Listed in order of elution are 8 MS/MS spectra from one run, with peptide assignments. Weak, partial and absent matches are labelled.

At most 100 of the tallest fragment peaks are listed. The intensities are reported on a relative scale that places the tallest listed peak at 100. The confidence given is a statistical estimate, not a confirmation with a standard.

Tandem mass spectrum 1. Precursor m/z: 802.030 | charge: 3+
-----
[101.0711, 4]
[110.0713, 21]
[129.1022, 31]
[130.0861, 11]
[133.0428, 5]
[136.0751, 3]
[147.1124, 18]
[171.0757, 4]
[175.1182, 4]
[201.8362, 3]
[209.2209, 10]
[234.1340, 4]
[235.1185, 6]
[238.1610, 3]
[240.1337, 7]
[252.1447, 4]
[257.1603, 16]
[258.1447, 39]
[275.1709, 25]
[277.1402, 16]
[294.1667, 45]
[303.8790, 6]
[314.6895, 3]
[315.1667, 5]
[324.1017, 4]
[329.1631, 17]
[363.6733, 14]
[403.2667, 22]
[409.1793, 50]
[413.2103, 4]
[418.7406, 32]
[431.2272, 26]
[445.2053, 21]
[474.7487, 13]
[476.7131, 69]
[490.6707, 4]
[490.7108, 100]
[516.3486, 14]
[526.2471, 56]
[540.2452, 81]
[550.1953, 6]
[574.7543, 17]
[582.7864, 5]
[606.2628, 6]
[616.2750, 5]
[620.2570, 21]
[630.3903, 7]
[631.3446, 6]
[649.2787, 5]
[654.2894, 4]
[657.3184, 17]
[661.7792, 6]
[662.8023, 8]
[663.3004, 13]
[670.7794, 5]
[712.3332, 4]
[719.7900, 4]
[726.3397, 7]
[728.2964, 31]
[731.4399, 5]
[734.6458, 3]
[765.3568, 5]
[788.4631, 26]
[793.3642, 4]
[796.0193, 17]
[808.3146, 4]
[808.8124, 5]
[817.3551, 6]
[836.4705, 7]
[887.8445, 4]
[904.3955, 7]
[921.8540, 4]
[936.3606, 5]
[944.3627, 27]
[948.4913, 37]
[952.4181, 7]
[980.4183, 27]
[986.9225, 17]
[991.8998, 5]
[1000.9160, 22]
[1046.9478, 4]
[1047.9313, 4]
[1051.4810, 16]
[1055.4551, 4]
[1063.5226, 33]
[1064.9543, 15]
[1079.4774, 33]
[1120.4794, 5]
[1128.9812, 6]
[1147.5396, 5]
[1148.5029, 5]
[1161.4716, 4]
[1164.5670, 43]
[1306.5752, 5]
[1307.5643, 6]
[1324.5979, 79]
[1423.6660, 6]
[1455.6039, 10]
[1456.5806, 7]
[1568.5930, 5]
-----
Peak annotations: 147.11: y1 | 275.17: y2 | 403.27: y3 | 516.35: y4 | 630.39: y5 | 731.44: y6 | 788.46: y7 | 948.49: y8 | 474.75: y8++ | 1063.52: y9 | 1164.57: y10 | 582.79: y10++ | 1324.60: y11 | 662.80: y11++ | 1423.67: y12 | 712.33: y12++ | 986.92: y16++ | 1055.46: y17++ | 294.17: b2 | 431.23: b3 | 657.32: b5 | 329.16: b5++ | 817.36: b6 | 409.18: b6++ | 980.42: b7 | 490.71: b7++ | 1079.48: b8 | 540.25: b8++ | 620.26: b9++ | 670.78: b10++ | 1455.60: b11 | 728.30: b11++ | 808.31: b12++ | 944.36: b15++ | 1000.92: b16++ | 1064.95: b17++ | 1128.98: b18++ | 129.10: y1-H2O | 130.09: y1-NH3 | 257.16: y2-H2O | 258.14: y2-NH3 | 1147.54: y10-NH3 | 1306.58: y11-H2O | 1307.56: y11-NH3 | 654.29: y11-NH3++ | 1046.95: y17-NH3++ | 277.14: b2-NH3 | 413.21: b3-H2O | 661.78: b10-H2O++ | 719.79: b11-NH3++ | 991.90: b16-H2O++ | 1120.48: b18-NH3++ | 952.42: a7 | 1051.48: a8 | 796.02: prec-NH3+++ | 235.12: HP internal | 324.10: C[Carbamidomethyl]Y internal | 550.20: PEC[Carbamidomethyl]Y internal | 101.07: imm(Q) | 110.07: imm(H) | 133.04: imm(C(cam)) | 136.08: imm(Y) | 663.30: y11++ 13C | 808.81: b12++ 13C
Rank 1: HRHPEC[Carbamidomethyl]YVC[Carbamidomethyl]TDC[Carbamidomethyl]GTNLKQK with an M+1 precursor (near certain)

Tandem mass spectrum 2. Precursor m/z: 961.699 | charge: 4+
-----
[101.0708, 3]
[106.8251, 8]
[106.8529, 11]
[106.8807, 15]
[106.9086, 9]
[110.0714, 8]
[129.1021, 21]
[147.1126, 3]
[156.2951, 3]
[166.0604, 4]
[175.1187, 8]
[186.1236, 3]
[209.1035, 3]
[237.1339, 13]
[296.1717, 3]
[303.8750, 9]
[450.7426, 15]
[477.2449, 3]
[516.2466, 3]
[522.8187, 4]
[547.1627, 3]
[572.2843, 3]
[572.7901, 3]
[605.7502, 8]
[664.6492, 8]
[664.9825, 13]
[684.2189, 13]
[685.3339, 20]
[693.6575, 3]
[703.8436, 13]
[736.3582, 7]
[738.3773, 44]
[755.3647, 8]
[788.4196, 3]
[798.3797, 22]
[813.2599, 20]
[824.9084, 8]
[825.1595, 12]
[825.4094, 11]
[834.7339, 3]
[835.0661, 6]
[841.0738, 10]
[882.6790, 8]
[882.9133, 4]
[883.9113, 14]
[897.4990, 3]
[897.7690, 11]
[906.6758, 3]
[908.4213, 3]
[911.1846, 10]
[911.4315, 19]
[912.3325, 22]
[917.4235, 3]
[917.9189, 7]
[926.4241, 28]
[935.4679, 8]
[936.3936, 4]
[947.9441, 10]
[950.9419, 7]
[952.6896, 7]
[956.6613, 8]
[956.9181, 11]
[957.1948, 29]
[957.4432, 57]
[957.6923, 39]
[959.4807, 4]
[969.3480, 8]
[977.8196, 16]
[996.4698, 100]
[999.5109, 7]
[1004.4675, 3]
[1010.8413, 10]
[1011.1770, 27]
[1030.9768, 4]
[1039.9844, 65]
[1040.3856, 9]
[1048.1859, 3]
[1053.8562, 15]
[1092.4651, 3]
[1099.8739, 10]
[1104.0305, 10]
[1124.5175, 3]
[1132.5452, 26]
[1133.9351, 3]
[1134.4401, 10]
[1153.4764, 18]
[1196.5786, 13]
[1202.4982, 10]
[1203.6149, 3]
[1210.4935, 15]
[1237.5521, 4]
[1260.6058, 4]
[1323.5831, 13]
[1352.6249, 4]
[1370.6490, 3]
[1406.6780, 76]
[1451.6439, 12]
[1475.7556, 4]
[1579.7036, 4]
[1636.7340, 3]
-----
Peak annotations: 175.12: y1 | 186.12: y3++ | 450.74: y8++ | 572.28: y10++ | 685.33: y12++ | 798.38: y14++ | 883.91: y16++ | 947.94: y18++ | 996.47: y19++ | 664.65: y19+++ | 1039.98: y20++ | 693.66: y20+++ | 1104.03: y21++ | 736.36: y21+++ | 1132.55: y22++ | 755.36: y22+++ | 1196.58: y23++ | 1260.61: y24++ | 977.82: y29+++ | 1010.84: y30+++ | 1053.86: y31+++ | 547.16: b5 | 684.22: b6 | 813.26: b7 | 912.33: b8 | 969.35: b9 | 1040.39: b10 | 1153.48: b11 | 1210.49: b12 | 605.75: b12++ | 1323.58: b13 | 1451.64: b14 | 1579.70: b15 | 1636.73: b16 | 882.91: b17++ | 926.42: b18++ | 1124.52: b23++ | 1237.55: b25++ | 1352.62: y12-NH3 | 1030.98: y20-H2O++ | 917.42: b18-H2O++ | 917.92: b18-NH3++ | 957.19: prec-NH3++++ | 101.07: imm(Q) | 110.07: imm(H) | 572.79: y10++ 13C | 664.98: y19+++ 13C | 957.44: prec-NH3++++ 13C | 957.69: prec-NH3++++ 13C2 | 1011.18: y30+++ 13C
Rank 1: SDDNDHEVGALGLQQGKSPGAGNPEPEQDC[Carbamidomethyl]AARAPVR with an M+1 precursor (near certain)

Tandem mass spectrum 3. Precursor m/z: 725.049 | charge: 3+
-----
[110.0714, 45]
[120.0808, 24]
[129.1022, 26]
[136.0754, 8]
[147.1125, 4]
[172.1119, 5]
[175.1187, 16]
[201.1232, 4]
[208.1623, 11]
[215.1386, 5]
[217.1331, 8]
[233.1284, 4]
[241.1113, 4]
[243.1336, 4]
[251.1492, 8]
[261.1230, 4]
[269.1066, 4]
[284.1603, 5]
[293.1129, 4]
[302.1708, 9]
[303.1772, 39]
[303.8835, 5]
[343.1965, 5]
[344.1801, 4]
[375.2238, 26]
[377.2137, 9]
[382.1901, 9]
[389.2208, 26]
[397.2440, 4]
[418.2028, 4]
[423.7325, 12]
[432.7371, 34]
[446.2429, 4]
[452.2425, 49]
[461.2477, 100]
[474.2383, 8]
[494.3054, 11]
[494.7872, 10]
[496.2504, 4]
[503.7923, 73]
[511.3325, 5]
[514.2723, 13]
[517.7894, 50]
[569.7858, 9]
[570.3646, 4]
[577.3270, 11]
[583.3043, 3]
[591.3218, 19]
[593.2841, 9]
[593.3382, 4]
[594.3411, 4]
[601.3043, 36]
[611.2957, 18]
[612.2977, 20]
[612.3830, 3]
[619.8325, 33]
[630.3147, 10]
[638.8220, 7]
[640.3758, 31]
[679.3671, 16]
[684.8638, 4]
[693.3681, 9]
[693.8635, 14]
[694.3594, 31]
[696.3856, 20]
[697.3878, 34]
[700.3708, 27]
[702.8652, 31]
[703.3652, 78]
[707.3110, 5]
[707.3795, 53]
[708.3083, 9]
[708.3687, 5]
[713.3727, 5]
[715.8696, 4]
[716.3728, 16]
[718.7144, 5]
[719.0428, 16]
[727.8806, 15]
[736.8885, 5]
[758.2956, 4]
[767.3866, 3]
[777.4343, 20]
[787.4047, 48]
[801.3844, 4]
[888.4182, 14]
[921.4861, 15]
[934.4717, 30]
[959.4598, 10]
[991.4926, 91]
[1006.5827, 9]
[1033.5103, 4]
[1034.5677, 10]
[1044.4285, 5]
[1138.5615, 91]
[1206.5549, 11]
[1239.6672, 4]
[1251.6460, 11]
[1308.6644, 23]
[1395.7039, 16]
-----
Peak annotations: 175.12: y1 | 377.21: y3 | 514.27: y4 | 601.30: y5 | 700.37: y6 | 787.40: y7 | 934.47: y8 | 991.49: y9 | 496.25: y9++ | 1138.56: y10 | 569.79: y10++ | 1251.65: y11 | 1308.66: y12 | 1395.70: y13 | 511.33: b4 | 640.38: b5 | 777.43: b6 | 389.22: b6++ | 432.74: b7++ | 921.49: b8 | 461.25: b8++ | 1034.57: b9 | 517.79: b9++ | 591.32: b10++ | 619.83: b11++ | 693.37: b12++ | 736.89: b13++ | 494.31: b4-NH3 | 423.73: b7-H2O++ | 452.24: b8-H2O++ | 727.88: b13-H2O++ | 612.38: a5 | 1006.58: a9 | 718.71: prec-H2O+++ | 719.04: prec-NH3+++ | 110.07: imm(H) | 120.08: imm(F) | 693.86: b12++ 13C
Rank 1: RLLQEHSGIFGFSVSHTTR with an M+1 precursor (near certain)

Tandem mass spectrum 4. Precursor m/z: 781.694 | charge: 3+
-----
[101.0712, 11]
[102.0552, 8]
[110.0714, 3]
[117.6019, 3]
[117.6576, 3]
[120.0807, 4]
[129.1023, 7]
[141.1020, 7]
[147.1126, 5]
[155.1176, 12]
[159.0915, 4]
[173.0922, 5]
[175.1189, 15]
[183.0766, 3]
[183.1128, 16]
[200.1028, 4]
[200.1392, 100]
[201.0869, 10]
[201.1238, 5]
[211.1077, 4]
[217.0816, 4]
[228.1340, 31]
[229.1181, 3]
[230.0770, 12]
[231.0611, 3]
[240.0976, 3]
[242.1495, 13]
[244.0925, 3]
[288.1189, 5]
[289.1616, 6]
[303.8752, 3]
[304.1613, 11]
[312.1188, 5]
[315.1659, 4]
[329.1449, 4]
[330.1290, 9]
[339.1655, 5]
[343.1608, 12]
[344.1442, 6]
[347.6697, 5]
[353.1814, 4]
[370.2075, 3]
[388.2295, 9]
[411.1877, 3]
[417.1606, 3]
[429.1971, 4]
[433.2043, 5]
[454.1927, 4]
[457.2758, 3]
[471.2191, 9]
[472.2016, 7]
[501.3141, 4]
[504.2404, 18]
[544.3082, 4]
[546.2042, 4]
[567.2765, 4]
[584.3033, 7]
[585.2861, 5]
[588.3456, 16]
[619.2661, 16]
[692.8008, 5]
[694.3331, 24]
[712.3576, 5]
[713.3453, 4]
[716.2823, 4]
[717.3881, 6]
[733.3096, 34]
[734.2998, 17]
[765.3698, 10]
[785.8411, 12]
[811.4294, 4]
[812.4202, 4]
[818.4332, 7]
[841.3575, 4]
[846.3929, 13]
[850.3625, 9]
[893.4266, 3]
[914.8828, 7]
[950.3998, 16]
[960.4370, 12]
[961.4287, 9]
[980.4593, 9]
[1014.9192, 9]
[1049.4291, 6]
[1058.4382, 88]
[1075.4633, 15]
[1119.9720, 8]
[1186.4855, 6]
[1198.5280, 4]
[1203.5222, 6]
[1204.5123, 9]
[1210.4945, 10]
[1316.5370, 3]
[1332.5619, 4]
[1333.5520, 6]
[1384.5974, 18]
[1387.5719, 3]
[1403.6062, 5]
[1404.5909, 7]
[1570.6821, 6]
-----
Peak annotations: 175.12: y1 | 304.16: y2 | 433.20: y3 | 504.24: y4 | 619.27: y5 | 733.31: y6 | 846.39: y7 | 960.44: y8 | 1075.46: y9 | 1203.52: y10 | 1332.56: y11 | 1403.61: y12 | 230.08: b2 | 343.16: b3 | 471.22: b4 | 584.30: b5 | 712.36: b6 | 811.43: b7 | 716.28: y6-NH3 | 1058.44: y9-NH3 | 1186.49: y10-NH3 | 454.19: b4-NH3 | 567.28: b5-NH3 | 315.17: a3 | 312.12: Q[Deamidated]AE-H2O internal | 329.14: AEQ internal | 330.13: Q[Deamidated]AE internal | 370.21: QLQ internal | 429.20: VQ[Deamidated]AE internal | 101.07: imm(Q) | 102.06: imm(E)
Rank 1: NDLQLQVQ[Deamidated]AEQDNLNDAEER (long shot) / NDLQLQVQAEQ[Deamidated]DNLNDAEER (long shot) / NDLQLQ[Deamidated]VQAEQDNLNDAEER (long shot)
Localization is not certain.

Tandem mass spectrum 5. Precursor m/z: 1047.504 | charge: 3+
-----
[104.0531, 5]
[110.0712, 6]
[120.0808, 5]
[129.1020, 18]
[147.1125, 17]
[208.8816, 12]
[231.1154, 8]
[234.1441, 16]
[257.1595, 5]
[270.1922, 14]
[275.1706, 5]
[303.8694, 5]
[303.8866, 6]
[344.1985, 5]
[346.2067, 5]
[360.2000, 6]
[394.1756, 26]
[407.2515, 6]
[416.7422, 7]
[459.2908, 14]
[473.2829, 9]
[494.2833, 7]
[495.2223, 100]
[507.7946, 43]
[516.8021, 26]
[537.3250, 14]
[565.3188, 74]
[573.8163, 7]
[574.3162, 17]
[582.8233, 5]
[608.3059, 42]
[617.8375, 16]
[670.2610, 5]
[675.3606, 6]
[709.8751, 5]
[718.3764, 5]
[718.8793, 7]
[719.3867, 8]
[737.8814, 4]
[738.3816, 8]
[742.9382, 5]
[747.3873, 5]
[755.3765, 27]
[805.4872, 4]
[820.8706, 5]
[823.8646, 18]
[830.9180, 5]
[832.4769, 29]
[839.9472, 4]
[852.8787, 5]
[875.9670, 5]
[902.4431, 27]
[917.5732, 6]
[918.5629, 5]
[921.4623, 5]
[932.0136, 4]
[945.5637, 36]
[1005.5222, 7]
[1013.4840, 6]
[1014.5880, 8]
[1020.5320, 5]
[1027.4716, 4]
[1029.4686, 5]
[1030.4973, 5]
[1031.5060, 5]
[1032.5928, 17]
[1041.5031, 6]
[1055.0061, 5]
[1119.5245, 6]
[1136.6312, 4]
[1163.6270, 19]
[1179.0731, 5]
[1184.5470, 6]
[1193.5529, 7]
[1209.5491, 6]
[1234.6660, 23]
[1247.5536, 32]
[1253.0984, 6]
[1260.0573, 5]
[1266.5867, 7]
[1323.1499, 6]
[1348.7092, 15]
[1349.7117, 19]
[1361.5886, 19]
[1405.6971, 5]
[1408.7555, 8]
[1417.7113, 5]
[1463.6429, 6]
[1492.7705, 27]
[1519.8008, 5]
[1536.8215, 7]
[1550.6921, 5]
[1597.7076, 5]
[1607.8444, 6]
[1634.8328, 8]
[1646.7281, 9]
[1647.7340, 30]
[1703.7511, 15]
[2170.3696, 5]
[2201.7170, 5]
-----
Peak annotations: 147.11: y1 | 234.14: y2 | 394.18: y3 | 495.22: y4 | 608.31: y5 | 755.38: y6 | 902.44: y7 | 1030.50: y8 | 1247.55: y10 | 1361.59: y11 | 1646.73: y14 | 823.86: y14++ | 1703.75: y15 | 270.19: b2 | 407.25: b3 | 494.28: b4 | 565.32: b5 | 719.39: b7 | 360.20: b7++ | 832.48: b8 | 416.74: b8++ | 945.56: b9 | 473.28: b9++ | 1032.59: b10 | 516.80: b10++ | 1163.63: b11 | 1234.67: b12 | 617.84: b12++ | 1348.71: b13 | 718.38: b14++ | 1492.77: b15 | 1055.01: b21++ | 129.10: y1-H2O | 1013.48: y8-NH3 | 1014.59: b10-H2O | 507.79: b10-H2O++ | 737.88: b15-H2O++ | 738.38: b15-NH3++ | 537.33: a5 | 104.05: imm(M) | 110.07: imm(H) | 120.08: imm(F) | 718.88: b14++ 13C | 1031.51: y8 13C | 1349.71: b13 13C | 1647.73: y14 13C
Rank 1: LRHSAPGLLSMANSGPSTNGC[Carbamidomethyl]QFFITC[Carbamidomethyl]SK with an M+2 precursor (near certain)

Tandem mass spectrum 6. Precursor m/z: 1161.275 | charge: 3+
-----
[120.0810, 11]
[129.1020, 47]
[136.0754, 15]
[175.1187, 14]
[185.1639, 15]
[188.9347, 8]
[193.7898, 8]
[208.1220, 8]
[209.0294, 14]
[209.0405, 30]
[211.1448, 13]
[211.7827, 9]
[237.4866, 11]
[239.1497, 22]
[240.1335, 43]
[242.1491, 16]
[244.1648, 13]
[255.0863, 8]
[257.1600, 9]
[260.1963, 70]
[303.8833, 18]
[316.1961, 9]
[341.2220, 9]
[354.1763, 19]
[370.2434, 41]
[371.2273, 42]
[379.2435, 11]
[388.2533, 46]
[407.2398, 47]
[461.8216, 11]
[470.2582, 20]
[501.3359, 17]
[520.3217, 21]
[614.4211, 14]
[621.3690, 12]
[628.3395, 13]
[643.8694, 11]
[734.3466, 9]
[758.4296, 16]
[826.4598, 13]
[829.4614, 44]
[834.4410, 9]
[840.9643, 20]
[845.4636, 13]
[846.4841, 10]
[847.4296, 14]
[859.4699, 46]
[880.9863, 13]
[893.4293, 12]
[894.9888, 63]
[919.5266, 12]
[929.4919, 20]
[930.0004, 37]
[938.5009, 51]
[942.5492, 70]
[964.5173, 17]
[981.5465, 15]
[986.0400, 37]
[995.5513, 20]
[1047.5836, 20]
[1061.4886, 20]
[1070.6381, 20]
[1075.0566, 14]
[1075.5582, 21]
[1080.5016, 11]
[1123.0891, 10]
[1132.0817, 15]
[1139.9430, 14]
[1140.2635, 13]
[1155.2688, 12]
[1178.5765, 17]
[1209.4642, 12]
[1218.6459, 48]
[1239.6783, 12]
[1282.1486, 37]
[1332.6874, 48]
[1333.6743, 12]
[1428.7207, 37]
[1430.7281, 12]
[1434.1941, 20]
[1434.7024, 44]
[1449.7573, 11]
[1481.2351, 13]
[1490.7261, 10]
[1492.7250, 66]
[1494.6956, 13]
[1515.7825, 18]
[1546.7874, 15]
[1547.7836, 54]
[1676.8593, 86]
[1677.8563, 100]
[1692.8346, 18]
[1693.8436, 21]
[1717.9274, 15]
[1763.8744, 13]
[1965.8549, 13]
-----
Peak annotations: 260.20: y2 | 388.25: y3 | 501.34: y4 | 614.42: y5 | 919.53: y8 | 1047.58: y10 | 1218.65: y13 | 1332.69: y14 | 1492.73: y15 | 1692.83: y17 | 1763.87: y18 | 1430.73: y28++ | 1481.24: y29++ | 407.24: b4 | 520.32: b5 | 621.37: b6 | 758.43: b7 | 829.46: b8 | 942.55: b9 | 1070.64: b10 | 1717.93: b16 | 859.47: b16++ | 894.99: b17++ | 938.50: b18++ | 1075.06: b20++ | 1132.08: b21++ | 1434.19: b29++ | 1490.73: b30++ | 370.24: y3-H2O | 371.23: y3-NH3 | 1428.72: y15-CH4SO | 929.49: b18-H2O++ | 930.00: b18-NH3++ | 986.04: b19-H2O++ | 1123.09: b21-H2O++ | 185.16: a2 | 379.24: a4 | 1155.27: prec-NH3+++ | 242.15: IQ internal | 257.16: KQ internal | 136.08: imm(Y) | 1075.56: b20++ 13C | 1434.70: b29++ 13C | 1693.84: y17 13C
Rank 1: IVGHLTHALKQGEYGLASIC[Carbamidomethyl]NGGGGASAM[Oxidation]LIQKL with an M+1 precursor (near certain)

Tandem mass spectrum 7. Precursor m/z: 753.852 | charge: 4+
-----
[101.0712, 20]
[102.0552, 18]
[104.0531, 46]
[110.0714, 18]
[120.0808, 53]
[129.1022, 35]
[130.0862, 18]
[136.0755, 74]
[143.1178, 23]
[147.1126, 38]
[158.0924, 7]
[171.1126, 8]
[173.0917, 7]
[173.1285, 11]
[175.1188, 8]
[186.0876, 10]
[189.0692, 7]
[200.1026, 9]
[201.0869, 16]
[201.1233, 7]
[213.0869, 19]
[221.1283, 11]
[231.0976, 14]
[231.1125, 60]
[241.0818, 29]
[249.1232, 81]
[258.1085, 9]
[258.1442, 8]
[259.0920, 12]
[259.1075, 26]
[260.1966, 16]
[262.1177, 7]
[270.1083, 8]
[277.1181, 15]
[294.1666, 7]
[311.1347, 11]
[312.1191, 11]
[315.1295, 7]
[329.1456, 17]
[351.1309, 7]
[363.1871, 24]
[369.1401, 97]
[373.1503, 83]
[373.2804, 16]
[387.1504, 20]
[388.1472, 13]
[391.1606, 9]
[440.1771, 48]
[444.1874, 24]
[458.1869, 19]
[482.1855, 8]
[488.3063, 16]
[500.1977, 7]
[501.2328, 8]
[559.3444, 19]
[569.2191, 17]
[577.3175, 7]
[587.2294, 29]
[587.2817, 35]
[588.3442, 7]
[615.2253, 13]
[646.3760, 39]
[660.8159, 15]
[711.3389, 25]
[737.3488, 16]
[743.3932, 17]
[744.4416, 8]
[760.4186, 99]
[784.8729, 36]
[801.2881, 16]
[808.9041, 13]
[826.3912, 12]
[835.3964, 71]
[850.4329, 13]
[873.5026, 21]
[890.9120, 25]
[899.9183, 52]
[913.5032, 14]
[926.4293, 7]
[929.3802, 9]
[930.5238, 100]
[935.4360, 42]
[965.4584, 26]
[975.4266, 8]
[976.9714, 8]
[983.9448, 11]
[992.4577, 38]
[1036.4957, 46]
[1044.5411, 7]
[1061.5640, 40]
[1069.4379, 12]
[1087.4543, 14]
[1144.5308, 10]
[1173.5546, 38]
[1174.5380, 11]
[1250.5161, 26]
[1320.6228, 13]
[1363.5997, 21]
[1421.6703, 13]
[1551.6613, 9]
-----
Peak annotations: 147.11: y1 | 260.20: y2 | 373.28: y3 | 488.31: y4 | 559.34: y5 | 646.38: y6 | 760.42: y7 | 873.50: y8 | 930.52: y9 | 1061.56: y10 | 259.09: b2 | 387.15: b3 | 458.19: b4 | 587.23: b5 | 1069.44: b20++ | 129.10: y1-H2O | 130.09: y1-NH3 | 743.39: y7-NH3 | 913.50: y9-NH3 | 1044.54: y10-NH3 | 241.08: b2-H2O | 369.14: b3-H2O | 440.18: b4-H2O | 569.22: b5-H2O | 102.06: a1 | 231.10: a2 | 270.11: PDG internal | 311.13: EQA-H2O internal | 329.15: EQA internal | 388.15: NSAD internal | 500.20: PDGTE internal | 615.23: PDGTED internal | 101.07: imm(Q) | 104.05: imm(M) | 136.08: imm(Y)
Rank 1: EEQAEPDGTEDADKSAYLMGLNSADLLK with an M+2 precursor (near certain)

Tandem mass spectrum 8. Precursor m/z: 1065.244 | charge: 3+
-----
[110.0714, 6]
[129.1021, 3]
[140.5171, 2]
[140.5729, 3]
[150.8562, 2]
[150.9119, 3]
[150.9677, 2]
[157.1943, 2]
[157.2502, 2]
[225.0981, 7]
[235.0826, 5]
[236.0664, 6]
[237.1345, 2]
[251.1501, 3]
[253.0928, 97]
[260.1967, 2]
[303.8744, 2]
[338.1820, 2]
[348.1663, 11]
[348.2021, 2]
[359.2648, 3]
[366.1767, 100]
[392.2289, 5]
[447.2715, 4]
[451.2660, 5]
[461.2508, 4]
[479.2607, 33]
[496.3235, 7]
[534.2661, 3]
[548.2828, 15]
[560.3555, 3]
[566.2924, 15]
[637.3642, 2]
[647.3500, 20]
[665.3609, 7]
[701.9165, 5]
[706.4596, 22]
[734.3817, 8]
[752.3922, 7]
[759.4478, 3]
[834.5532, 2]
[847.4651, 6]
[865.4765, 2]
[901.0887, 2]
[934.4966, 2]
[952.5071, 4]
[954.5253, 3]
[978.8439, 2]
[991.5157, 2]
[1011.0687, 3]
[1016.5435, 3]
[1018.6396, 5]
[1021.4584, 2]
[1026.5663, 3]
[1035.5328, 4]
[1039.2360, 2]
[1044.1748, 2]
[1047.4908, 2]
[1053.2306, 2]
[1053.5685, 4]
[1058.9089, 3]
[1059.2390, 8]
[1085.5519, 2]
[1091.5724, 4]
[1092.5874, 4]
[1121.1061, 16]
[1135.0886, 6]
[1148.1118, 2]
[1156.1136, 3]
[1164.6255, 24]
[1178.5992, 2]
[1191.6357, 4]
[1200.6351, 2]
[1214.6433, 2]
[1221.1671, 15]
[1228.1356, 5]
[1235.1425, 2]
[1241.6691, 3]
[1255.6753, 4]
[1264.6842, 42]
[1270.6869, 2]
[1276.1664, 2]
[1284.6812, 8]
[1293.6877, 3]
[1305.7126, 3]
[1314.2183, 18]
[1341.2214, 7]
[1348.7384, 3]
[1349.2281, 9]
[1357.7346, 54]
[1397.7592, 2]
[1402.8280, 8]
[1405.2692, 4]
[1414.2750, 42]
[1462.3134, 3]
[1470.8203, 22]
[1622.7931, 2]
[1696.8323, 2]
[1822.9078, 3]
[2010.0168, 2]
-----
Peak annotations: 260.20: y2 | 359.26: y3 | 496.32: y4 | 706.46: y6 | 834.55: y7 | 1018.64: y9 | 1402.83: y12 | 701.92: y12++ | 954.53: y16++ | 1011.07: y17++ | 1121.11: y19++ | 1164.63: y20++ | 1221.17: y21++ | 1264.68: y22++ | 1314.22: y23++ | 1357.73: y24++ | 1414.28: y25++ | 1470.82: y26++ | 1026.57: y27+++ | 253.09: b2 | 366.18: b3 | 479.26: b4 | 566.29: b5 | 665.36: b6 | 752.39: b7 | 865.48: b8 | 952.51: b9 | 129.10: y1-H2O | 1156.11: y20-NH3++ | 1255.68: y22-H2O++ | 1305.71: y23-NH3++ | 1348.74: y24-H2O++ | 1405.27: y25-H2O++ | 1462.31: y26-NH3++ | 235.08: b2-H2O | 348.17: b3-H2O | 461.25: b4-H2O | 548.28: b5-H2O | 647.35: b6-H2O | 734.38: b7-H2O | 847.47: b8-H2O | 934.50: b9-H2O | 991.52: b10-H2O | 225.10: a2 | 338.18: a3 | 451.27: a4 | 637.36: a6 | 1058.91: prec-H2O+++ | 1059.24: prec-NH3+++ | 237.13: HV internal | 251.15: HL internal | 348.20: PLH internal | 447.27: PLHV internal | 560.36: PLHVI internal | 110.07: imm(H)
Rank 1: DHLLSVSLSGYINYLDRNNPSKPLHVIK with an M+1 precursor (near certain)

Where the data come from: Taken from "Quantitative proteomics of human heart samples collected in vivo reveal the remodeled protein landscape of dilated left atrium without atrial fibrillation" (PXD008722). The material is from Homo sapiens. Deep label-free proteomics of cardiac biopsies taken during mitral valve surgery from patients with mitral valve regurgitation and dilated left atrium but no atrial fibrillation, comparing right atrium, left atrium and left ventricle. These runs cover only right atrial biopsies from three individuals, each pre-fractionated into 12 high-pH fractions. Experimental condition: material: right atrium biopsy; clinical group: mitral valve regurgitation; fraction: 6. Enzyme used for proteolysis: trypsin. Instrument = Q Exactive; fragmentation = HCD.